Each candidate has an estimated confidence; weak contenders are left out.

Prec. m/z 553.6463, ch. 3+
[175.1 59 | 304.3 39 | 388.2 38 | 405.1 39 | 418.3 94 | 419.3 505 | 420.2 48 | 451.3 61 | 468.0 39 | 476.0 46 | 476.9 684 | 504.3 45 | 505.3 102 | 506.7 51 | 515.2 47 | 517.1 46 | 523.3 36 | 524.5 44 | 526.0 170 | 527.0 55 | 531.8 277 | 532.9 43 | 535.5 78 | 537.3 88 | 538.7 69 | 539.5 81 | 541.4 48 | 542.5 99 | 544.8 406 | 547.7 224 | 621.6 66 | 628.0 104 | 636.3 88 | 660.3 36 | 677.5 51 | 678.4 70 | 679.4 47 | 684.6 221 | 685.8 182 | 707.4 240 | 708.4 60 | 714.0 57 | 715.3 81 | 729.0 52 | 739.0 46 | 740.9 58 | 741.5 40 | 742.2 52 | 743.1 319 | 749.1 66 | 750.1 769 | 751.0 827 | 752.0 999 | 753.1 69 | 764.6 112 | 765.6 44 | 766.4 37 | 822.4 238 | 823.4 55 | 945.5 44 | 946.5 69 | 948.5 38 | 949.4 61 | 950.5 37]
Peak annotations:
175.1  y1
405.1  y3
419.3  y4(2+)
476.9  y5(2+)
418.3  b1
505.3  b2
707.4  b4
822.4  b5
628.0  b6(2+)
678.4  b7(2+)
743.1  b8(2+)
547.7  prec-18(3+)
708.4  b4 M+1
823.4  b5 M+1
Assignment: [TMTpro]-LSSDDK[TMTpro]TER [0.99]
Chemical formula: C57[13C]14H121N15[15N]4O25
Precursor error: +2.3 ppm
Share of listed intensity explained: 31%
Cleavages seen: 7 of 8
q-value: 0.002
From protein: Biorientation of chromosomes in cell division protein 1-like 1 (BOD1L1, Q8NFC6)
Protein positions: 781-789
Protein's organism: Homo sapiens
Order not fixed by the main ion series: S3-D4

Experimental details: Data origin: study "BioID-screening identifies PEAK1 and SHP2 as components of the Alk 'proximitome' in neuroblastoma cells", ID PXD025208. The sample was prepared from Homo sapiens. Sample conditions: strain: neuroblastoma cell line expressing inducible ALK-BirA*; material: cells; extract: streptavidin pull-down of biotinylated proteins. Protease for the digest: trypsin. The fragmentation method was CID, and the measurements were made on Orbitrap Fusion Lumos. Expect fragment mass errors of up to 0.5 m/z.